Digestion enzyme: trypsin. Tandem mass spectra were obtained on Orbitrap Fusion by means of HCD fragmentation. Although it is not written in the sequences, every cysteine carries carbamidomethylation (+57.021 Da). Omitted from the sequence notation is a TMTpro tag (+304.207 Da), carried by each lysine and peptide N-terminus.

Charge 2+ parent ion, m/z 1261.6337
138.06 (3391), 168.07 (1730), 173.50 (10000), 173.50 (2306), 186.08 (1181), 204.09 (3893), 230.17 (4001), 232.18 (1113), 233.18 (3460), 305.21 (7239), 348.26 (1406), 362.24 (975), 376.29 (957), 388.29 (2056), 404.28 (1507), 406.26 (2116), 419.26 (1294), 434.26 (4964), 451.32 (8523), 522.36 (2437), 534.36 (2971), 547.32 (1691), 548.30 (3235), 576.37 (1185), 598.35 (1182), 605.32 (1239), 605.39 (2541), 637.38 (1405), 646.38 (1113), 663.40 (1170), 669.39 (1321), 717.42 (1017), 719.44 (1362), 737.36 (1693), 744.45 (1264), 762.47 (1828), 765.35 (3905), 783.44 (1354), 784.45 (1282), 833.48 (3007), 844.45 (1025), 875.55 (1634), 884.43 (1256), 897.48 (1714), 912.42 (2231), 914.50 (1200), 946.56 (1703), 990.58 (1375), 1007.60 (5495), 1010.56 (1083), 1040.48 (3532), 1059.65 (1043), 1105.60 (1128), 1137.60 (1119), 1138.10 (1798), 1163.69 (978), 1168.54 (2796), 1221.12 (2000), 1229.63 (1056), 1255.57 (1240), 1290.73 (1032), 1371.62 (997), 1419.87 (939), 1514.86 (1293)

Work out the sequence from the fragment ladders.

Precursor neutral mass is 2521.253 Da (m/z 1261.6337, charge state 2+).

With water plus a proton (19.018) as the starting point, the y ladder from the C-terminus reads:
y1 451.32: +432.30 = K(+304.21)
y2 598.35: +147.03 = M(+15.99)
y3 669.39: +71.04 = A
y4 783.44: +114.05 = N
y5 897.48: +114.04 = N
y6 1010.56: +113.08 = L/I
Between the last y ion and the whole peptide (MH+): 1511.70 = a stretch that the mass alone does not identify

The b ladder begins at 1.007 (a proton) and is read from the N-terminus:
b1 434.26: +433.25 = E with the terminal +304.21
b2 548.30: +114.04 = N
b3 605.32: +57.02 = G
b4 765.35: +160.03 = C(+57.02)
b5 912.42: +147.07 = F
b6 1040.48: +128.06 = Q
b7 1168.54: +128.06 = Q
b8 1255.57: +87.03 = S

Given the precursor mass, the b ion at 1255.57 and the y ion at 1010.56 break bonds that are 257.14 apart: a gap that could be R + T

That gives ENGCFQQS<257.14>LNNAM[Oxidation]K; these steps do not settle the rest. Mass does not tell L from I, so L stands for either.

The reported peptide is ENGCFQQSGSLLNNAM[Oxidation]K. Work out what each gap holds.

GSL weighs 257.138, for the gap of 257.14.
The whole peptide comes to 2521.255 Da, against 2521.253 measured.

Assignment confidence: 0.99
Fragment assignments:
* 451.32 = y1+
* 305.21 = whole tag
* 434.26 = b1+
* 765.35 = b4+
* 1040.48 = b6+
* 548.30 = b2+
* 833.48 = y5-CH4SO+
* 534.36 = y2-CH4SO+
* 1168.54 = b7+
* 605.39 = y3-CH4SO+
* 912.42 = b5+
* 406.26 = a1+
* 897.48 = y5+
* 946.56 = y6-CH4SO+
* 737.36 = a4+
* 719.44 = y4-CH4SO+
* 783.44 = y4+
* 669.39 = y3+
* 884.43 = a5+
* 1255.57 = b8+
* 605.32 = b3+
* 598.35 = y2+
* 1010.56 = y6+
* 1229.63 = prec-CH4SO++
* 1059.65 = y7-CH4SO+
* 1290.73 = y10-CH4SO+